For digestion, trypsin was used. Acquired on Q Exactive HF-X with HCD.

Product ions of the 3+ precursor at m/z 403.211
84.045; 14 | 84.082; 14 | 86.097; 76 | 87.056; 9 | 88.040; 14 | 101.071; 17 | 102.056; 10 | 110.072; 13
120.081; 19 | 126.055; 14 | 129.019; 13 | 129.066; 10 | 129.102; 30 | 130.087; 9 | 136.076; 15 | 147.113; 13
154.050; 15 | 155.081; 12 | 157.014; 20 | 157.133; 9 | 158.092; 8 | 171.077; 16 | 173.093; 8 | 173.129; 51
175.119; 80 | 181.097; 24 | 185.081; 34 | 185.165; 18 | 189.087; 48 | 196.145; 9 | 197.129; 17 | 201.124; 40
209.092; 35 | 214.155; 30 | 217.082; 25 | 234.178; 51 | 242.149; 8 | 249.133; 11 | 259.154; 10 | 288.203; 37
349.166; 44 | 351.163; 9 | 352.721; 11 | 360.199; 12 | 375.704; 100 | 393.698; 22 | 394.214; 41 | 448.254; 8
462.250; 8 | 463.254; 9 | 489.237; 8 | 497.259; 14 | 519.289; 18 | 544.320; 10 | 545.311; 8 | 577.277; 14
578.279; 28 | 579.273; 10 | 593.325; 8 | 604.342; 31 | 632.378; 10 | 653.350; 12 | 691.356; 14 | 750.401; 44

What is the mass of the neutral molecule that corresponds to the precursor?
Neutral mass: 1206.611 Da; formula: (m/z − 1.00728) × 3.

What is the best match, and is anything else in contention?
SEQIPGVHGQR
Estimated probability: 0.99

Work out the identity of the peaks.
y1: 175.12
y3: 360.20
y4: 497.26
y4^2: 249.13
y6: 653.35
y7: 750.40
y7^2: 375.70
b2: 217.08
y1-NH3: 158.09
a2: 189.09
E-H2O immonium: 84.05
L/I immonium: 86.10
Q immonium: 101.07
E immonium: 102.06
H immonium: 110.07